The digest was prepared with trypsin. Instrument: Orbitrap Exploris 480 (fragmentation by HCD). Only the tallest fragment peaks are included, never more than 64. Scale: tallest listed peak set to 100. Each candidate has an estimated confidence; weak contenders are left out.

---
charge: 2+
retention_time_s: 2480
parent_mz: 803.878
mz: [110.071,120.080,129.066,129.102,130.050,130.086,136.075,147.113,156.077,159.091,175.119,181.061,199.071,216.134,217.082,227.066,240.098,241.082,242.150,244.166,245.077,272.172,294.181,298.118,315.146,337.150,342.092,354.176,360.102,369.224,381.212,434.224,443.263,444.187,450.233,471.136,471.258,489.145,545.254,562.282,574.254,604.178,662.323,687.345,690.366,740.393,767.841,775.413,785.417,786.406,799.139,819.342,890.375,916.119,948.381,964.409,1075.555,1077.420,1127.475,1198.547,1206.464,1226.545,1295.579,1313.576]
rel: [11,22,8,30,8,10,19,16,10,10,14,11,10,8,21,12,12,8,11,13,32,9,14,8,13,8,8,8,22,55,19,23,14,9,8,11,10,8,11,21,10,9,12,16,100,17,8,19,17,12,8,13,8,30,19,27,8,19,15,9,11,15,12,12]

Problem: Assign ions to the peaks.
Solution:
mz,ion
147.113,y1 +K
294.181,y2 +F
381.212,y3 +S
574.254,b5
964.409,b8 +NFE
1127.475,b9 +Y
1226.545,b10 +V
1313.576,b11 +S
129.102,y1-H2O
130.086,y1-NH3
1198.547,a10
120.080,imm(F)
136.075,imm(Y)

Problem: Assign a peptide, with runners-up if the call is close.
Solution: {"RSQSDNFEYVSFK": "99%"}